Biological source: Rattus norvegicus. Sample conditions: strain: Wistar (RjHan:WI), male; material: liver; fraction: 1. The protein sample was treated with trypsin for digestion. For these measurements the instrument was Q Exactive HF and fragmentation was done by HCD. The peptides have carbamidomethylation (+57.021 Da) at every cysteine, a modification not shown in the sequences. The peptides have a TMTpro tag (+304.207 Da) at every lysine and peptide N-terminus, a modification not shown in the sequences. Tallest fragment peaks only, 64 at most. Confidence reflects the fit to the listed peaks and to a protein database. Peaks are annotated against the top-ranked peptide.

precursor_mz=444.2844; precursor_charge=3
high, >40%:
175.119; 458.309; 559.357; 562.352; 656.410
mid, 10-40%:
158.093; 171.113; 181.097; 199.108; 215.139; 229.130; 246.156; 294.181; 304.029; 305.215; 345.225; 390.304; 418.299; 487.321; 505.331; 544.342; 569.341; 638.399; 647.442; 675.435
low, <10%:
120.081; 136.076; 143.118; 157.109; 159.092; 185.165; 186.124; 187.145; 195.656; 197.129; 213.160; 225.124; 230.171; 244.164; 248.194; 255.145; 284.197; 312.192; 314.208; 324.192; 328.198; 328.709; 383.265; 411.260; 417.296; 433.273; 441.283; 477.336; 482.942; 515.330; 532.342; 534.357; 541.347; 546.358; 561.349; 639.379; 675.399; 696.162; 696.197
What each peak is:
- 175.119: y(1)+ +R
- 246.156: y(2)+ +A
- 345.225: y(3)+ +V
- 458.309: y(4)+ +L
- 559.357: y(5)+ +T
- 656.410: y(6)+ +P
- 328.709: y(6)++
- 418.299: b(1)+ +L
- 505.331: b(2)+ +S
- 562.352: b(3)+ +G
- 675.435: b(4)+ +L
- 157.109: y(1)-H2O+
- 158.093: y(1)-NH3+
- 229.130: y(2)-NH3+
- 328.198: y(3)-NH3+
- 441.283: y(4)-NH3+
- 541.347: y(5)-H2O+
- 638.399: y(6)-H2O+
- 639.379: y(6)-NH3+
- 487.321: b(2)-H2O+
- 544.342: b(3)-H2O+
- 390.304: a(1)+
- 477.336: a(2)+
- 534.357: a(3)+
- 647.442: a(4)+
- 143.118: int(GL-CO)
- 171.113: int(GL)
- 181.097: int(PT-H2O)
- 185.165: int(LV-CO)
- 187.145: int(TL-CO)
- 197.129: int(TL-H2O)
- 199.108: int(PT)
- 213.160: int(LV)
- 215.139: int(TL)
- 284.197: int(LVA)
- 294.181: int(LPT-H2O)
- 312.192: int(LPT)
- 314.208: int(TLV)
- 411.260: int(PTLV)
- 305.215: cleaved tag
Top candidate: LSGLPTLVAR (99%)
Modified residues: only the fixed ones; Calculated mass: 1329.8305 Da; Precursor mass error: +0.7 ppm; Matched intensity: 88%; Precursor neutral mass: 1329.831 Da; Stretches of unproven order: none